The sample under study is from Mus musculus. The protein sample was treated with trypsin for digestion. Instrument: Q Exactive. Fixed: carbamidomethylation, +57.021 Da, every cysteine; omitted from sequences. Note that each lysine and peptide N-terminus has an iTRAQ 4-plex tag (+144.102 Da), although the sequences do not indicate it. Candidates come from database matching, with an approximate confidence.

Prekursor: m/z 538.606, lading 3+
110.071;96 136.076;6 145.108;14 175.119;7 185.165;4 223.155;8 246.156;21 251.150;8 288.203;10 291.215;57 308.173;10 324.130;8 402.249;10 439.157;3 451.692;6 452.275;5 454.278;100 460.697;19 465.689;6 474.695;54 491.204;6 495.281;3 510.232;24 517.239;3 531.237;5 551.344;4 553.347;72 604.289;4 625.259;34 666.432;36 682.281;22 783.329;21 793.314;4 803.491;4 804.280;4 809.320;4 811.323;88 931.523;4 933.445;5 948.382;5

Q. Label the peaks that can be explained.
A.
- y1, 291.22
- y2, 454.28
- y3, 553.35
- y4, 666.43
- y5, 803.49
- y5++, 402.25
- y7++, 495.28
- b1, 308.17
- b3, 510.23
- b4, 625.26
- b5, 682.28
- b6, 811.32
- b7, 948.38
- b7++, 474.70
- b8++, 531.24
- b6-H2O, 793.31
- b7-H2O++, 465.69
- a6, 783.33
- int. HL-CO, 223.16
- int. HL, 251.15
- int. GEH, 324.13
- int. DGEH, 439.16
- immonium H, 110.07
- immonium Y, 136.08
- tag ion, 145.11

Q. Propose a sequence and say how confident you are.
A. YSDDGEHLVYK - 99%